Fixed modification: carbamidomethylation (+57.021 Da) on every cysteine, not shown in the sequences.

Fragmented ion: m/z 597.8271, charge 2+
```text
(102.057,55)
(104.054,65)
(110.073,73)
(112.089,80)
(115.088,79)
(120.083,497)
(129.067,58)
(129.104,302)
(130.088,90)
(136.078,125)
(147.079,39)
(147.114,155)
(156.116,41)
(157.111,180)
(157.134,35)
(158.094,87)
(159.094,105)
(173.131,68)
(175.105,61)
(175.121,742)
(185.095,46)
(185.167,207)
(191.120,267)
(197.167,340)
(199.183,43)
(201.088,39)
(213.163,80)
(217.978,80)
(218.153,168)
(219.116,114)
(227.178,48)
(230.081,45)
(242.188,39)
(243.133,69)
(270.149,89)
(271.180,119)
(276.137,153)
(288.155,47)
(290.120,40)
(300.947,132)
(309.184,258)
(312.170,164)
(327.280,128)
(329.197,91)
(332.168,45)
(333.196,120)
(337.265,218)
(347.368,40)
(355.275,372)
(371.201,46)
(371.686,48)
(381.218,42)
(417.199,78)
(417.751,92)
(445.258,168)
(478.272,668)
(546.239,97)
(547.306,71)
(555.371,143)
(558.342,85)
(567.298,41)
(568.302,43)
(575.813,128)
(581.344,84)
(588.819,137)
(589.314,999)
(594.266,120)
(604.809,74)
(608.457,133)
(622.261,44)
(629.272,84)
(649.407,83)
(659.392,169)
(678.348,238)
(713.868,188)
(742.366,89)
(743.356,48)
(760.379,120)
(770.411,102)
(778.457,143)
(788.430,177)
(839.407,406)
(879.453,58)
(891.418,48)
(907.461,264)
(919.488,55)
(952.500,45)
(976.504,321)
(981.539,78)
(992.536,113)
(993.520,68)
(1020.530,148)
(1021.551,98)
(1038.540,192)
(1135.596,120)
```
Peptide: RMEELTFLR (99%)
Formula: C52H87N15O15S
Theoretical neutral mass: 1193.6227 Da
Bonds covered: 7 of 8
From protein: UDP-N-acetylenolpyruvoylglucosamine reductase (murB, A0A2R8A315)
Residues: 201-209
Taxon: Carnobacterium divergens
Order not fixed by the main ion series: L5-T6
Matched peaks: 175.121 = y1, 649.407 = y5, 778.457 = y6, 1038.540 = y8, 288.155 = b2, 417.199 = b3, 546.239 = b4, 760.379 = b6, 907.461 = b7, 1020.530 = b8, 157.111 = y1-H2O, 158.094 = y1-NH3, 271.180 = y2-NH3, 381.218 = y6-NH3^2, 742.366 = b6-H2O, 743.356 = b6-NH3, 371.686 = b6-H2O^2, 879.453 = a7, 992.536 = a8, 588.819 = precursor-H2O^2, 589.314 = precursor-NH3^2, 102.057 = immonium E, 104.054 = immonium M, 112.089 = immonium R-NH3, 120.083 = immonium F
Another precursor seems to contribute: AFGMETIGVNR, 2+, precursor 597.81. Ions: 219.116 = b2, 276.137 = b3, 445.258 = y4, 558.342 = y5, 659.392 = y6, 976.504 = y9

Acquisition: Recorded for this sample: material: bacterial cells; medium: meat simulation medium; time: exponential growth phase. Protease: trypsin. The peptide ions were fragmented by HCD; the mass spectrometer was Q Exactive HF-X.